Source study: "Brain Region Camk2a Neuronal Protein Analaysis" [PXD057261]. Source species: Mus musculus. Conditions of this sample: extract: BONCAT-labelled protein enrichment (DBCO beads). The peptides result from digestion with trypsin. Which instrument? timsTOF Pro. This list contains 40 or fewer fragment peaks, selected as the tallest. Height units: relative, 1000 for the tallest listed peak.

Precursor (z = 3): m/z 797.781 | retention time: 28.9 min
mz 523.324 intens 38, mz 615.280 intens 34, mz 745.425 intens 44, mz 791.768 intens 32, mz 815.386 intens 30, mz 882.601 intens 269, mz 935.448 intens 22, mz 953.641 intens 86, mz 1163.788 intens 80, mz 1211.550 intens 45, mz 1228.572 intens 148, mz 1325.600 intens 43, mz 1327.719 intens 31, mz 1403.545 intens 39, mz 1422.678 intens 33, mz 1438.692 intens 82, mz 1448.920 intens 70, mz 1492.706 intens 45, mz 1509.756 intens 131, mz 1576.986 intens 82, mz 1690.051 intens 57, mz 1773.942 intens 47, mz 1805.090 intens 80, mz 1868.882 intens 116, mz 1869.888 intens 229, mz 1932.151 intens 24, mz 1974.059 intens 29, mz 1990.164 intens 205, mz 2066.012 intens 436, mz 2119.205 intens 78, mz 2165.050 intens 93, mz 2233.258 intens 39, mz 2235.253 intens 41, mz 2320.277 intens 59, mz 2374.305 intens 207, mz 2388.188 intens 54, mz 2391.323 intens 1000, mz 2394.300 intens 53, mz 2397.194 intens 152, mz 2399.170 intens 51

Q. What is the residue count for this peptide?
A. Length: 22 residues.

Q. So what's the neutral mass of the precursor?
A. 2390.321 Da [(m/z − 1.00728) × 3].

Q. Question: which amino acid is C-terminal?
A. Lysine (K)

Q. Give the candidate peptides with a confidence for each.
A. ASNEGQDLQREPLAPSLLLVLK (prob. 0.99)

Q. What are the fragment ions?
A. 2391.323 [p]; 882.601 [y8]; 1990.164 [y18]; 1228.572 [b11]; 1509.756 [b14]; 953.641 [y9]; 1438.692 [b13]; 1576.986 [y14]; 1805.090 [y16]; 1163.788 [y11]; 2119.205 [y19]; 1448.920 [y13]; 2320.277 [y21]; 1690.051 [y15]; 1211.550 [b11-NH3]; 1492.706 [b14-NH3]; 1325.600 [b12]; 2233.258 [y20]; 791.768 [p-H2O+++]